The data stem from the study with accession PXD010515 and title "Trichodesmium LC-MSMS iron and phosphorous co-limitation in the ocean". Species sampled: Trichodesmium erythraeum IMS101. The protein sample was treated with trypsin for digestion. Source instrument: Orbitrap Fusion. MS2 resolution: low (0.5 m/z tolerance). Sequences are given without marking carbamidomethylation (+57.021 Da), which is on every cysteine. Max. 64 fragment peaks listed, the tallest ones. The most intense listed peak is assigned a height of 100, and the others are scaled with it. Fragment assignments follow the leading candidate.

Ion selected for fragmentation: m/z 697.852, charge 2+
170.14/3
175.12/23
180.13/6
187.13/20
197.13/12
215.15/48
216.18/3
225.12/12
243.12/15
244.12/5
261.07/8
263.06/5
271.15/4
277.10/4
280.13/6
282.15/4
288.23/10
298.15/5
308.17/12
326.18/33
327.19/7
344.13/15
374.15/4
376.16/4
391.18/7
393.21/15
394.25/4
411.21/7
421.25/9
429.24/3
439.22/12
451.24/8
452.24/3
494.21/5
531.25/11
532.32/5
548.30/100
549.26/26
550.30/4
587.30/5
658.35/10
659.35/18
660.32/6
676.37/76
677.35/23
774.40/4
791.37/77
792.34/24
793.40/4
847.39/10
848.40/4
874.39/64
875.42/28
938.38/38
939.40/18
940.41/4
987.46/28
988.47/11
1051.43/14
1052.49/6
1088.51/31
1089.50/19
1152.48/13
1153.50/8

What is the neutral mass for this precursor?
The calculation (m/z − 1.00728) × 2 returns 1393.689 Da.

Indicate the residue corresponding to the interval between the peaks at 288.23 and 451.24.
Gap: 163.01 | Match: tyrosine (Y) | Residue mass: 163.06

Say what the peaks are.
175.12 y1, 215.15 a2, 225.12 b2-H2O, 243.12 b2, 271.15 y2-NH3, 288.23 y2, 326.18 b3-H2O, 344.13 b3, 429.24 a4, 439.22 b4-H2O, 451.24 y3, 531.25 y4-NH3, 532.32 y4-NH3 isotope, 548.30 y4, 549.26 y4 isotope, 658.35 y5-H2O, 659.35 y5-NH3, 660.32 y5-NH3 isotope, 676.37 y5, 677.35 y5 isotope, 774.40 y6-NH3, 791.37 y6, 792.34 y6 isotope, 847.39 b7, 848.40 b7 isotope, 938.38 y7, 939.40 y7 isotope, 1051.43 y8, 1052.49 y8 isotope, 1152.48 y9, 1153.50 y9 isotope

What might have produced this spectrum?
{"ELTLM(+15.99)DQPYIR": "secure, 99%"}

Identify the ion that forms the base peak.
The peak at m/z 548.30 is assigned to y4, which represents the last 4 residues (PYIR), charge 1+.

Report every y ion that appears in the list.
y1, y2, y3, y4, y5, y6, y7, y8 and y9.

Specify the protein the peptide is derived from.
Elongation factor Ts (tsf, Q116Q3), residues 156 to 166.

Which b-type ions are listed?
b2, b3 and b7.